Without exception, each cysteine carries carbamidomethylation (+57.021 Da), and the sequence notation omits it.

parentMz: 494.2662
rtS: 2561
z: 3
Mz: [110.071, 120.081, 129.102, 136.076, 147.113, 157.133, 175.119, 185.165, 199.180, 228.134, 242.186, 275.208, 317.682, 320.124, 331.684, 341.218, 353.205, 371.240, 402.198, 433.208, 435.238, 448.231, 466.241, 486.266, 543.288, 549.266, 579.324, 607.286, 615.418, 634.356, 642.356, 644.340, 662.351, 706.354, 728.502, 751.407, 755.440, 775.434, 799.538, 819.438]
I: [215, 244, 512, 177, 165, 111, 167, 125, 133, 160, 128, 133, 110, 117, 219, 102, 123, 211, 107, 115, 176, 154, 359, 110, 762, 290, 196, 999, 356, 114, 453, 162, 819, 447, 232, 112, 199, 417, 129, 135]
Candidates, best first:
  TKGDFILVGDLM(ox)R | secure, 99%
Modified residues: oxidation on M12; Calculated mass: 1479.7756 Da; Matched intensity: 60%; Bond coverage: 7 of 12; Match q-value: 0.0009; Protein's organism: Homo sapiens
Ion assignments: y5 at 607.286; b6 at 662.351; y5-CH4SO at 543.288; y6-CH4SO at 642.356; y6 at 706.354; b7 at 775.434; b5 at 549.266; immonium F at 120.081; y3-CH4SO at 371.240; y7-CH4SO at 755.440; y3 at 435.238; y1 at 175.119; b6-H2O at 644.340; y7 at 819.438; internal-GDF at 320.124; internal-GDFI at 433.208; a6 at 634.356; y4-CH4SO at 486.266; b4 at 402.198
Likely also present: HGATVLTALGGILKK [z=3] - y1 at 147.113; y2 at 275.208; b5 at 466.241; b6 at 579.324; y6 at 615.418; y7 at 728.502; b8 at 751.407; y8 at 799.538

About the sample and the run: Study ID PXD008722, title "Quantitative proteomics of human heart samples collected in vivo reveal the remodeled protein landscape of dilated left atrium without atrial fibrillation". The sample was taken from Homo sapiens. Conditions of this sample: material: right atrium biopsy; clinical group: mitral valve regurgitation; fraction: 7. The digest was prepared with trypsin. Fragmentation by HCD; spectra measured on Q Exactive.